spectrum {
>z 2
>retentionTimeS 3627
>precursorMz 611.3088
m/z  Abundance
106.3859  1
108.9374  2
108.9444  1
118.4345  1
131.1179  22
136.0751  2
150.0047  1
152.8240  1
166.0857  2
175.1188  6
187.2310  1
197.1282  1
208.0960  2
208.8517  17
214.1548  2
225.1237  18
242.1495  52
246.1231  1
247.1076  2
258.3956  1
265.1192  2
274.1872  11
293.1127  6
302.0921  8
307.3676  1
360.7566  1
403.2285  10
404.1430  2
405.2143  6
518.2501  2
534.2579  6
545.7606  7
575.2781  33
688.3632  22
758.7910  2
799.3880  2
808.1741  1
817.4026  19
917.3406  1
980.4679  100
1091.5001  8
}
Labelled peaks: y1 +R = 175.1188, y2 +V = 274.1872, y3 +E = 403.2285, y5 +GD = 575.2781, y6 +I = 688.3632, y7 +E = 817.4026, y8 +Y = 980.4679, b2 +IQ = 242.1495, b3 +Y = 405.2143, b4 +E = 534.2579, y7-H2O = 799.3880, y9-NH3 = 1091.5001, y9-H2O 2+ = 545.7606, b2-NH3 = 225.1237, a2 = 214.1548, YE-CO internal = 265.1192, YE internal = 293.1127, imm. Y = 136.0751
Proposed sequence: IQYEIGDEVR, 0.99
Elemental formula: C53H84N14O19; Theoretical neutral mass: 1220.6037 Da; Mass error: -0.5 ppm; Intensity explained: 79%; Cleavages seen: 7 of 9; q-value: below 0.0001; From protein: Pyruvate kinase (BSQ49_06445, A0A3Q8CXL4); Position in protein: 82-91; Order taken from the database: I1-Q2, G6-D7

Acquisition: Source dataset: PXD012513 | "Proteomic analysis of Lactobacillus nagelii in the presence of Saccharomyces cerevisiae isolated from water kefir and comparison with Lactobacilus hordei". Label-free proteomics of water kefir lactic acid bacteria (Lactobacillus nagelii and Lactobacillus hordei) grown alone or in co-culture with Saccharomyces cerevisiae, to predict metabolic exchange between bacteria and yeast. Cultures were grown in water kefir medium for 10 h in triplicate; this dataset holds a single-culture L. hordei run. Sample conditions: organism: Liquorilactobacillus hordei; strain: TMW 1.1822; material: whole culture cells; treatment: none (single culture); time: 10 hour; medium: water kefir medium. Proteolysis: trypsin. The peptide ions were fragmented by HCD; the mass spectrometer was Q Exactive HF.